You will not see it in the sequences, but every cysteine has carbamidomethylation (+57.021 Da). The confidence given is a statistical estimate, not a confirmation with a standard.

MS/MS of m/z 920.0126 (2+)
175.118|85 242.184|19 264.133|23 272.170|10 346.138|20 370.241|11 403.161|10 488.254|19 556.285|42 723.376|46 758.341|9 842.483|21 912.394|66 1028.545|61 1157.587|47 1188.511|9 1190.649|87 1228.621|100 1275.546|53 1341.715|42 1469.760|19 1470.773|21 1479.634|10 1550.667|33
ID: LKQQLAEADQLLNQAR
Chance of being right: 0.99
PTMs: none; Formula: C78H135N25O26; Calculated mass: 1838.0010 Da; Error: +5.2 ppm; Matched intensity: 52%; Backbone bonds with an ion: 9 of 15; Order taken from the database: L1-K2, A8-D9, Q10-L12, N13-A15
Peak identities: [(175.118, "y1 +R"), (488.254, "y4 +NQA"), (842.483, "y7 +QLL"), (1028.545, "y9 +AD"), (1157.587, "y10 +E"), (1228.621, "y11 +A"), (1341.715, "y12 +L"), (1469.760, "y13 +Q"), (242.184, "b2 +LK"), (370.241, "b3 +Q"), (1470.773, "y13 iso1")]

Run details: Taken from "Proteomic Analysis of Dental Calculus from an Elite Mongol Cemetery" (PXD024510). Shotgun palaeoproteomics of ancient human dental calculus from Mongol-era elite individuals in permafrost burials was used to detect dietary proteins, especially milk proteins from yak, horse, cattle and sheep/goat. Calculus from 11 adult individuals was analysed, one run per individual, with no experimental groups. Cleavage enzyme: trypsin.